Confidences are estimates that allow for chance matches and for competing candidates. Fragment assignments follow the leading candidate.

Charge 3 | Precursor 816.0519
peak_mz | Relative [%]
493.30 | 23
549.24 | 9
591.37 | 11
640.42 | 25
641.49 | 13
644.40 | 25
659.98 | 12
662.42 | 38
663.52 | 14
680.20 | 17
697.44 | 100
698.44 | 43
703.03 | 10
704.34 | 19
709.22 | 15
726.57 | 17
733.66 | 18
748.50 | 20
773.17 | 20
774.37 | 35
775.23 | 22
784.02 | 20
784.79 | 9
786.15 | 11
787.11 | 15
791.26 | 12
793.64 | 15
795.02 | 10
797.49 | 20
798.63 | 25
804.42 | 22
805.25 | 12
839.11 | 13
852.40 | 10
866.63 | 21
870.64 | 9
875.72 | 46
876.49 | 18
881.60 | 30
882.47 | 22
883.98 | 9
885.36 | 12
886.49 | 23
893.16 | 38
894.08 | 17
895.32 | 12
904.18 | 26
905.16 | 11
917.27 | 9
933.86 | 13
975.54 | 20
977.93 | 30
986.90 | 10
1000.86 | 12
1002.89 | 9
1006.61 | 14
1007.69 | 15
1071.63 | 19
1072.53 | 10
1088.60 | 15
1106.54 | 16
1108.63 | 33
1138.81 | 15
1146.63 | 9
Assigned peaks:
493.30: y4
640.42: y5 +F
697.44: y6 +G
881.60: y8 +AL
893.16: y16++
1006.61: y18++ +NL
1106.54: y20++ +SI
549.24: b5
662.42: b6 +L
875.72: b16++
904.18: b17++ +G
977.93: b18++ +F
644.40: b6-H2O
774.37: b14-H2O++
641.49: y5 isotope
663.52: b6 isotope
698.44: y6 isotope
882.47: y8 isotope
Top hit: SM[+15.9949]SINLPMSC[+57.0215]LDSIALGFNFGR 0.90
Mods: oxidation on M2 and carbamidomethylation on C10
Monoisotopic mass: 2445.1491 Da
Intensity explained: 44%
Bonds covered: 8 of 21
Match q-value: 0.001
Protein's organism: Mus musculus
Precursor neutral mass: 2445.134 Da
Order taken from the database: S1-M2, S3-I4, P7-I14, A15-L16, N19-R22

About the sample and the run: Biological source: Mus musculus. Sample details: run type: fraction series; material: brain; extract: whole proteome, in-gel tryptic digest; fraction: 2. Cleaved with trypsin. Acquisition: CID on LTQ Orbitrap. Fragment tolerance: 0.5 m/z.